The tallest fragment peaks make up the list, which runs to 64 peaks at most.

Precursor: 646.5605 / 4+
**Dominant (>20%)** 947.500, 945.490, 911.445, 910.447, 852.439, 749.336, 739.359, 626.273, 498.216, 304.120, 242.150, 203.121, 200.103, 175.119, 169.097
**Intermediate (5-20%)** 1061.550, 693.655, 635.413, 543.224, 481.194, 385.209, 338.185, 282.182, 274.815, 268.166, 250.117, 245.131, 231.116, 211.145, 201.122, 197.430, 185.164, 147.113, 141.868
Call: RYEYHPVC[+57.0215]ADLQAQILQC[+57.0215]YR
ID confidence: 90%
Competing matches: n/a
Share of listed intensity explained: 40%; Source protein: MICOS complex subunit MIC19 (CHCHD3, Q5E9D3); Location: 176-195; Taxon: Bos taurus; Order not shown by the fragments: R1-H5, P6-Q14
Fragment matches: 739.359 = y5, 626.273 = y4, 852.439 = y6, 749.336 = b5, 175.119 = y1, 498.216 = y3, 543.224 = int PVC[+57.0215]AD, 338.185 = y2, 481.194 = y3-17

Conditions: Source species: Bos taurus. Recorded for this sample: material: anterior pituitary; time: 21 weeks of age. Digestion enzyme: trypsin. Acquisition details: instrument Q Exactive HF, fragmentation HCD.